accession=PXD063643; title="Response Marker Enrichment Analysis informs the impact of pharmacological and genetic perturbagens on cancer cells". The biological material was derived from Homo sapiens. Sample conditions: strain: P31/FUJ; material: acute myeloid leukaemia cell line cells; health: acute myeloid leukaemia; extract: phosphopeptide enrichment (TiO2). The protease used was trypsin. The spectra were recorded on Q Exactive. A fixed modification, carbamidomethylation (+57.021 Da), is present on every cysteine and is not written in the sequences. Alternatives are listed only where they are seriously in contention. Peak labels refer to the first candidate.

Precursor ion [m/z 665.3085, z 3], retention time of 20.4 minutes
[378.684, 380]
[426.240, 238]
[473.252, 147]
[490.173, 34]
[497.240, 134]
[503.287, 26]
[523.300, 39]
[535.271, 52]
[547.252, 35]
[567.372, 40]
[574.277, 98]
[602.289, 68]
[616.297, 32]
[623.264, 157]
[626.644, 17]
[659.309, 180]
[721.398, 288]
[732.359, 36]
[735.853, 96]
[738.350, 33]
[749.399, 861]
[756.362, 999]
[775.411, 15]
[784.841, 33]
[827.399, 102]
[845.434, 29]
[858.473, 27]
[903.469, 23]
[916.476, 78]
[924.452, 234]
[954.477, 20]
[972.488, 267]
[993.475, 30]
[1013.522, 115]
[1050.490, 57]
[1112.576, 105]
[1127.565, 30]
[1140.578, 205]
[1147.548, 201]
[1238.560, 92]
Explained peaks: y5 (473.252), y6 (602.289), y7 (659.309), y8 (756.362), y8++ (378.684), y9 (827.399), y10 (924.452), y13++ (623.264), y16++ (784.841), b4 (426.240), b5 (523.300), b7 (749.399), b9 (903.469), b12 (1238.560), y8-H2O (738.350), y11-H3PO4 (993.475), y11-H3PO4++ (497.240), y12-H3PO4 (1050.490), y13-H3PO4 (1147.548), y13-H3PO4++ (574.277), y16-H3PO4++ (735.853), b7-NH3 (732.359), b10-H3PO4 (972.488), b11-H3PO4++ (535.271), b12-H3PO4 (1140.578), a7 (721.398), int(PGS(ph)PA) (490.173)
Peptide candidates:
- RTPAPPEPGS(ph)PAPGEGPSGR | confident, 99%
Elemental formula: C81H129N26O31P
Precursor error: -0.9 ppm
Bonds covered: 10 of 19
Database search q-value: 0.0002
Protein match: TCF3 fusion partner (TFPT, P0C1Z6)
Organism: Homo sapiens
Order taken from the database: R1-A4, P6-E7, P8-G9, G16-R20
Another precursor seems to contribute: NSNPALNDNLEK/2 at m/z 664.83, with y7 (845.434), y8 (916.476), y9 (1013.522), y10 (1127.565)